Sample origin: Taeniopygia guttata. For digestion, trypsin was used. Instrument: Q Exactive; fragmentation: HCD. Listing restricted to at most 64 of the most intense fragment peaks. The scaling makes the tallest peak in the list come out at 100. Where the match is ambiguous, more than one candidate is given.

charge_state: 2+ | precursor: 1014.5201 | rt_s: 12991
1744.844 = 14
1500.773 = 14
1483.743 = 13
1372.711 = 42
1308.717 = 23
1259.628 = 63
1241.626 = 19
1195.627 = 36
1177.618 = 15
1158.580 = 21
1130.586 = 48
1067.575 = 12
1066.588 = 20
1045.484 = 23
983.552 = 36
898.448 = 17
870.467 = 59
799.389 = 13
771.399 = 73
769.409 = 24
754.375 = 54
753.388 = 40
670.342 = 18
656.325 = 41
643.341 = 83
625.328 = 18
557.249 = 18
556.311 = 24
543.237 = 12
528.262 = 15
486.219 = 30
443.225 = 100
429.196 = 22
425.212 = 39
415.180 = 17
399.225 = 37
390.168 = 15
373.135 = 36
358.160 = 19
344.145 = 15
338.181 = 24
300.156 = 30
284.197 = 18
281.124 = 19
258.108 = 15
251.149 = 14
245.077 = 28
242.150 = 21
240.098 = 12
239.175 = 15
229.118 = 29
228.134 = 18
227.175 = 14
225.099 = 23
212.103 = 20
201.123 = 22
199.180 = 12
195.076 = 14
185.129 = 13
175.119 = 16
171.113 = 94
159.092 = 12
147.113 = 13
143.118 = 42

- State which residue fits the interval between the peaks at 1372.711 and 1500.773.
  Delta = 128.062; match: glutamine (Q) (residue mass 128.059).

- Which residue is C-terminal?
  Leucine or isoleucine (L/I)

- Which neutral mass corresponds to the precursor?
  The calculation (m/z − 1.00728) × 2 returns 2027.026 Da.

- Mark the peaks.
  443.23 (y4), 556.31 (y5 +L), 643.34 (y6 +S), 771.40 (y7 +Q), 870.47 (y8 +V), 983.55 (y9 +L), 1130.59 (y10 +M(+15.99)), 1259.63 (y11 +E), 1372.71 (y12 +L), 1500.77 (y13 +Q), 1744.84 (y15 +DE), 171.11 (b2 +VA), 284.20 (b3 +L), 399.23 (b4 +D), 528.26 (b5 +E), 656.33 (b6 +Q), 769.41 (b7 +L), 898.45 (b8 +E), 1045.48 (b9 +M(+15.99)), 1158.58 (b10 +L), 201.12 (y2-H2O), 425.21 (y4-H2O), 625.33 (y6-H2O), 753.39 (y7-H2O), 754.38 (y7-NH3), 1066.59 (y10-CH4SO), 1195.63 (y11-CH4SO), 1241.63 (y11-H2O), 1308.72 (y12-CH4SO), 1483.74 (y13-NH3), 143.12 (a2), 185.13 (internal AL), 225.10 (internal HS), 228.13 (internal VQ), 229.12 (internal LD), 240.10 (internal EQ-H2O), 242.15 (internal QL), 245.08 (internal DE), 251.15 (internal LH), 258.11 (internal EQ), 300.16 (internal ALD), 338.18 (internal SLH), 358.16 (internal LDE), 373.14 (internal DEQ), 390.17 (internal LEM(+15.99)), 429.20 (internal ALDE), 486.22 (internal LDEQ)

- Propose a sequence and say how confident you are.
  VALDEQLEM(+15.99)LVQSLHSSL
Posterior probability: 0.99

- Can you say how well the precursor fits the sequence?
  Using the theoretical m/z of 1014.5195, one obtains an error of +0.6 ppm.